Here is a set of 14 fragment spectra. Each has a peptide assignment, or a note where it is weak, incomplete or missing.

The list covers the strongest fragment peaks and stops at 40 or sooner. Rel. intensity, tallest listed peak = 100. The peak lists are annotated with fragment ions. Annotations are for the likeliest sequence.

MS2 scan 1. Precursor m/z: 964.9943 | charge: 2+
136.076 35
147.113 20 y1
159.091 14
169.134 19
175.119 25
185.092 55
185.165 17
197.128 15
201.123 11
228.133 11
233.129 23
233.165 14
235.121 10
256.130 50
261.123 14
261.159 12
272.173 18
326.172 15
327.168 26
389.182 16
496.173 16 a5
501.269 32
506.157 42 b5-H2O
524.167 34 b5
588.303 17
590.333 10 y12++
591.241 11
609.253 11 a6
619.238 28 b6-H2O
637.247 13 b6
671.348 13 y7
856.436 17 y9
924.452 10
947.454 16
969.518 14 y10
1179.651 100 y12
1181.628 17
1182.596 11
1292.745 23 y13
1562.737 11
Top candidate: TPC[+47.9847]SSLLPLLNAHAATSGK
Certainty: 0.35
Runners-up: -

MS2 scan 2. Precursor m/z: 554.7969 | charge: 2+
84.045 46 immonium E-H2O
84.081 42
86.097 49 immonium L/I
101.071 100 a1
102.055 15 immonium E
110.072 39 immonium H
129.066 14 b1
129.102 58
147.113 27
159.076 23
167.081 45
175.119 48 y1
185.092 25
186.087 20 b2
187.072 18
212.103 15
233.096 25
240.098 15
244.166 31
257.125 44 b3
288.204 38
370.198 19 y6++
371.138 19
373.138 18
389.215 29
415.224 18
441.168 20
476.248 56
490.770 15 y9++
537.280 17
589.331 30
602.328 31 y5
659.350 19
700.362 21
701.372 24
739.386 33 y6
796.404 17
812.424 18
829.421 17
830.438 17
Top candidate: [+57.0215]-AGALHAQVER
Certainty: 0.80
Runners-up: -

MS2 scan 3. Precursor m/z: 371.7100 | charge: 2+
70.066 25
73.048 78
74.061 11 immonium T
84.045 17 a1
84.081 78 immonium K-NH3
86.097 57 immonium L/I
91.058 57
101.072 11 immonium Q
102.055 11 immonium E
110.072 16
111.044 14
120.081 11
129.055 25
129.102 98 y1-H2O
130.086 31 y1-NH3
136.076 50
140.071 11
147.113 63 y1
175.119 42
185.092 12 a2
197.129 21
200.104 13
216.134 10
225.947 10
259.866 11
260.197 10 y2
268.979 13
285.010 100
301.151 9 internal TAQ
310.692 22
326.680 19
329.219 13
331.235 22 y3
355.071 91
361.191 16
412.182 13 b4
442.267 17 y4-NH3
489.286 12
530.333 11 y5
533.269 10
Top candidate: [-18.0106]-ETAQAIK
Certainty: 0.70
Runners-up: -

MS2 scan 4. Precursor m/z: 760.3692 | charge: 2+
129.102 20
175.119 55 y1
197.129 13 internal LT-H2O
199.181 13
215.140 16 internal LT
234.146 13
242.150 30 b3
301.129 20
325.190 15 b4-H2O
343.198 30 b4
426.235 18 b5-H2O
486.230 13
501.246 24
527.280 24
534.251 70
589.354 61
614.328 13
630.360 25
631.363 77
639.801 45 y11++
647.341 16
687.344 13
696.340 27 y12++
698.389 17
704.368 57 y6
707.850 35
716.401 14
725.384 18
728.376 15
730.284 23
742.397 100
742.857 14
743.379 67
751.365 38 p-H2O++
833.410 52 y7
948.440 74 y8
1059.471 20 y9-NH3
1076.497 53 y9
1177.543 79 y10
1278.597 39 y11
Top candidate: GALTTQDEN[+0.9840]GQTKR
Certainty: 0.70
Runners-up: GALTTQDENGQ[+0.9840]TKR (confidence 0.15)
Same sequence; the site is what is uncertain.

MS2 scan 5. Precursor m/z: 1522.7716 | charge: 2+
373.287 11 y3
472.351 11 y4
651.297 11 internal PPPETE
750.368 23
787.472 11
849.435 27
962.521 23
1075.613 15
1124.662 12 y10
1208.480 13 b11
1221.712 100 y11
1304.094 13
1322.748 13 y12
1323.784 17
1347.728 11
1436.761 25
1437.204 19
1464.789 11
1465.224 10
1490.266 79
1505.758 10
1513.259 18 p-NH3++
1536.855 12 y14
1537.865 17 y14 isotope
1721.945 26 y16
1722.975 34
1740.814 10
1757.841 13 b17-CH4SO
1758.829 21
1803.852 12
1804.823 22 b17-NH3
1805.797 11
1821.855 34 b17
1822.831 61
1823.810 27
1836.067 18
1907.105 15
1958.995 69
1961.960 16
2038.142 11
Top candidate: DM[+15.9949]SPLSETEMALGKDVTPPPETEVVLIK as its M+2 isotope
Certainty: 0.45
Runners-up: DMSPLSETEM[+15.9949]ALGKDVTPPPETEVVLIK as its M+2 isotope (confidence 0.45)
Same sequence; the site is what is uncertain.
Species: Homo sapiens

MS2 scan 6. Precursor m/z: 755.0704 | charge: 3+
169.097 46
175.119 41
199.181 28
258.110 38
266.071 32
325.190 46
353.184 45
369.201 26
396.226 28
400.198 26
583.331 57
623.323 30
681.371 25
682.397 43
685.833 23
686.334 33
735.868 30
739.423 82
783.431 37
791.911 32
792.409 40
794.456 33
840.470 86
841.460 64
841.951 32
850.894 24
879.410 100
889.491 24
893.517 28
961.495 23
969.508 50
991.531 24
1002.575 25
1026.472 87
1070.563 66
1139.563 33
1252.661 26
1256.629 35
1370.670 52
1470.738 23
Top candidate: none found

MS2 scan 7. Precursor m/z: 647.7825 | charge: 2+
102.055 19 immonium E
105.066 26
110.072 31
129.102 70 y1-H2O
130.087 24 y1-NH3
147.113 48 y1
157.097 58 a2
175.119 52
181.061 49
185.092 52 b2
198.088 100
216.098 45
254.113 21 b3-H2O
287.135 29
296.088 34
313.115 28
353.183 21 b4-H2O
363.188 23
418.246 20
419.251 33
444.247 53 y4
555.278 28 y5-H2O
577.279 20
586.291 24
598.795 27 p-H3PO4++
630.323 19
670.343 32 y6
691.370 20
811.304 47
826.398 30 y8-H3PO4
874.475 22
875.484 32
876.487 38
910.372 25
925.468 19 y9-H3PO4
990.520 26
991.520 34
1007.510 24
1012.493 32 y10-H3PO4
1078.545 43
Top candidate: SPSVS[+79.9663]SPEPAEK
Certainty: 0.60
Runners-up: SPSVSS[+79.9663]PEPAEK (confidence 0.30); SPS[+79.9663]VSSPEPAEK (confidence 0.05)
Same sequence; the site is what is uncertain.
Species: Homo sapiens

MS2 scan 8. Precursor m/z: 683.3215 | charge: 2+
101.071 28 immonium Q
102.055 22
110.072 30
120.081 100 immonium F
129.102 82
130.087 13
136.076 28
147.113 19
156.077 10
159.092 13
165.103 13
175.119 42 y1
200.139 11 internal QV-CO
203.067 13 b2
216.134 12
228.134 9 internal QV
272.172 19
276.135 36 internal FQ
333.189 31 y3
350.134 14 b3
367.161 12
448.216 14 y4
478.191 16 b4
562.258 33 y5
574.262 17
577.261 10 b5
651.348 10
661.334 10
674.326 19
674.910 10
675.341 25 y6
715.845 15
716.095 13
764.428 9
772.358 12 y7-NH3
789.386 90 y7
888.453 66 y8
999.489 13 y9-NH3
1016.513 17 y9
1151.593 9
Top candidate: SDFQVNLNN[+0.9840]ASR
Certainty: 0.98
Runners-up: -
Mods: deamidation on N9
Elemental formula: C56H88N18O22
Calculated mass: 1364.6321 Da
Share of listed intensity explained: 60%
Species: Homo sapiens

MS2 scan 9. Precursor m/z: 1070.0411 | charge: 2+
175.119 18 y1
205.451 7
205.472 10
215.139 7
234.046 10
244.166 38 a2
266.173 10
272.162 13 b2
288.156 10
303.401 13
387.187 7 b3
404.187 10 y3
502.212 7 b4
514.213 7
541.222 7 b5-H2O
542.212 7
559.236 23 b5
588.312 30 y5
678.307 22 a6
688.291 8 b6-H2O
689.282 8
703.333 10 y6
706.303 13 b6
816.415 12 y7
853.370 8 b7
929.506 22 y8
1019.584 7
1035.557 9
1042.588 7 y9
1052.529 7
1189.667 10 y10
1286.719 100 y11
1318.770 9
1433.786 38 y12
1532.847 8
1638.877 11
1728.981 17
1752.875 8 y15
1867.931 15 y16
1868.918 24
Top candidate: [+57.0215]-TLDDGFFPFIILDAINDR
Certainty: 0.35
Runners-up: -

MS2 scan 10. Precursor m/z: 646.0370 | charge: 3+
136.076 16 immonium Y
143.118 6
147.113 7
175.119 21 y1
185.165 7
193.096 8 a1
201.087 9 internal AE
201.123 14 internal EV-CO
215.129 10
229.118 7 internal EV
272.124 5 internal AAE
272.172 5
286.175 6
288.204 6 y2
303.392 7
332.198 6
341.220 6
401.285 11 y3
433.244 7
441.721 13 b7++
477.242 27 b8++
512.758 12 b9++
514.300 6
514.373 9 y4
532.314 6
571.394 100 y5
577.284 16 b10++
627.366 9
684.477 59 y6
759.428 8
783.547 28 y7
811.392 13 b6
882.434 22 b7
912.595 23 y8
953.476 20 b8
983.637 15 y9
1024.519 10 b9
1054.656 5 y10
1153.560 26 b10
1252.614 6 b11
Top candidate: [+57.0215]-YKEVYAAAAEVLGLILR
Certainty: 0.60
Runners-up: -

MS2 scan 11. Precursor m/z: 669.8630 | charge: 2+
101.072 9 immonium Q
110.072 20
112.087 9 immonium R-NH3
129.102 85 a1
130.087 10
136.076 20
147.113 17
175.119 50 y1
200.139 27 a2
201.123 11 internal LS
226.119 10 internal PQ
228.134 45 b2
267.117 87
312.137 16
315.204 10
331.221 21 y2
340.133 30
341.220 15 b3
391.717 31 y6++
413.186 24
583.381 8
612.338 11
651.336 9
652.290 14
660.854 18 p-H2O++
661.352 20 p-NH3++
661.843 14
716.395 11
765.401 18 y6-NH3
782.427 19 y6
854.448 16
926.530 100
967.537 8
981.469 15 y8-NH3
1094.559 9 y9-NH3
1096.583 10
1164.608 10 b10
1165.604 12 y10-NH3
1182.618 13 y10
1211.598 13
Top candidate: [+57.0215]-VALSEPQPERR
Certainty: 0.85
Runners-up: -
Mods: carbamidomethylation on the N-terminus
Elemental formula: C56H95N19O19
Calculated mass: 1337.7052 Da
Share of listed intensity explained: 50%
Species: Homo sapiens

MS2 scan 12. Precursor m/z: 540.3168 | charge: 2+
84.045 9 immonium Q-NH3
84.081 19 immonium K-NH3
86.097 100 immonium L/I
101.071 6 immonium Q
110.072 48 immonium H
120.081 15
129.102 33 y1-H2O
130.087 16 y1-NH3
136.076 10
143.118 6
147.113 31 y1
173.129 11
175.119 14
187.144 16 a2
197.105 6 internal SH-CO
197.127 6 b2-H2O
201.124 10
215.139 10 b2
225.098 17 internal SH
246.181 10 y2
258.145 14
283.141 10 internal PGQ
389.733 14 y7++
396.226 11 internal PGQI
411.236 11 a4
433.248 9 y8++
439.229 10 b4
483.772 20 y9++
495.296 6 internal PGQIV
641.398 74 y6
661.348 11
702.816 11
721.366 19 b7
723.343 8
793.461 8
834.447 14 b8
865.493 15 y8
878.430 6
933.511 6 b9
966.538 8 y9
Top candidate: ITSHPGQIVK
Certainty: 0.99
Runners-up: -
Mods: none
Elemental formula: C48H82N14O14
Calculated mass: 1078.6135 Da
Share of listed intensity explained: 82%
Species: Homo sapiens

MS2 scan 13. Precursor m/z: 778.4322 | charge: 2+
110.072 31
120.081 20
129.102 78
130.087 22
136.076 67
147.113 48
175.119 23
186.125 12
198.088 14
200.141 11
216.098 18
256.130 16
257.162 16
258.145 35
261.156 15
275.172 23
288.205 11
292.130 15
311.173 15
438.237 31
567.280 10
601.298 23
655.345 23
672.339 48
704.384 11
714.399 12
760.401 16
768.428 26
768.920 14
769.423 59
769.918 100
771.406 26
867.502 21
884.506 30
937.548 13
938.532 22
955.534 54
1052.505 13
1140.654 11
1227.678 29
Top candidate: unassigned

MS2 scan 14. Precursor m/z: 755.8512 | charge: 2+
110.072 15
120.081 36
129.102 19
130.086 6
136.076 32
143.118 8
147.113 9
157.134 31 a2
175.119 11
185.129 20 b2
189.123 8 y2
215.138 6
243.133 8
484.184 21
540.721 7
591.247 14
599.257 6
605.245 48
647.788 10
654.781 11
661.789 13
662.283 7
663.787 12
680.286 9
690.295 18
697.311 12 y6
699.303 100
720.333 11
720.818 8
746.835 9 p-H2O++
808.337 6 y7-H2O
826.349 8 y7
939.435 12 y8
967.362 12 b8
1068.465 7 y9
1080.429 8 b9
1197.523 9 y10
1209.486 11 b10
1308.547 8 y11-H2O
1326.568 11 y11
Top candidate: ALEEELEDLELGL with a potassium ion in place of a proton (+37.956 Da); the site is not settled
Certainty: 0.90
Runners-up: -
Species: Homo sapiens

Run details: Taxonomy: Homo sapiens. Proteolytic enzyme: trypsin. Mass spectrometer Q Exactive HF, fragmentation HCD.